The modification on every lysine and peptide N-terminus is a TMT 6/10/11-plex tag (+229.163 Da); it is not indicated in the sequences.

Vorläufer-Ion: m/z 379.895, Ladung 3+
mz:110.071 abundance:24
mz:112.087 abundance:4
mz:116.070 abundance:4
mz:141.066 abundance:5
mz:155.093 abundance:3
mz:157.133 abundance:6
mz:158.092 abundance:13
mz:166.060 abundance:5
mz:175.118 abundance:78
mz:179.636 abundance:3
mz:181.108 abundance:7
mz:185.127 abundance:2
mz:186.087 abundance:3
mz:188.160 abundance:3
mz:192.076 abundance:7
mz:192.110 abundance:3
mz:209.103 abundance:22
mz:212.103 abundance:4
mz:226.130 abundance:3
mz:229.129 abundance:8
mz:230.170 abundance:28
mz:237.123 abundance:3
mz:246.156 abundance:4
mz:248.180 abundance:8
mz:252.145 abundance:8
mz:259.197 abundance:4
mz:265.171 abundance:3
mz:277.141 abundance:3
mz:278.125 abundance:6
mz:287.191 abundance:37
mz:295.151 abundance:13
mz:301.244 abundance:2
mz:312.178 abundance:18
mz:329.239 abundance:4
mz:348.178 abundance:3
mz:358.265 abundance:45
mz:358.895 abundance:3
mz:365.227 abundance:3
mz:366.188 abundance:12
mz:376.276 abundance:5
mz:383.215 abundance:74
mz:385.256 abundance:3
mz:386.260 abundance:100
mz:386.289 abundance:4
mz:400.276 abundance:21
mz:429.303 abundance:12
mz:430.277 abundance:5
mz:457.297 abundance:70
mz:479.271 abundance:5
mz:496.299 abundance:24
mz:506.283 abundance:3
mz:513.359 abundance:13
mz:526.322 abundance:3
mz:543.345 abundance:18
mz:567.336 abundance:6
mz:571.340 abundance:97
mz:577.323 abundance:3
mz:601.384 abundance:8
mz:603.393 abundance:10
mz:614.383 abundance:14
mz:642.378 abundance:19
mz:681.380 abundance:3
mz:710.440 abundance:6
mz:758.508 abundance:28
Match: GVANALAHR [confident]
Bonds covered: 8 of 8
Neutral mass: 1136.663 Da
Cleavage: one end was not made by the enzyme
Matched peaks: 110.071 (immonium H); 112.087 (immonium R-NH3); 157.133 (internal AL-CO); 158.092 (y1-NH3); 175.118 (y1); 181.108 (internal AH-CO); 185.127 (internal AL); 186.087 (internal AN); 192.110 (y3^2+); 209.103 (internal AH); 230.170 (intact tag); 259.197 (a1); 287.191 (b1); 295.151 (y2-NH3); 312.178 (y2); 358.265 (a2); 366.188 (y3-NH3); 383.215 (y3); 386.260 (b2); 429.303 (a3); 457.297 (b3); 479.271 (y4-NH3); 496.299 (y4); 543.345 (a4); 567.336 (y5); 571.340 (b4); 614.383 (a5); 642.378 (b5); 681.380 (y6)

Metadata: Sample organism: Canis lupus familiaris. Recorded for this sample: strain: MDCK-II. The protease used was trypsin. Note that the instrument was Orbitrap Fusion Lumos.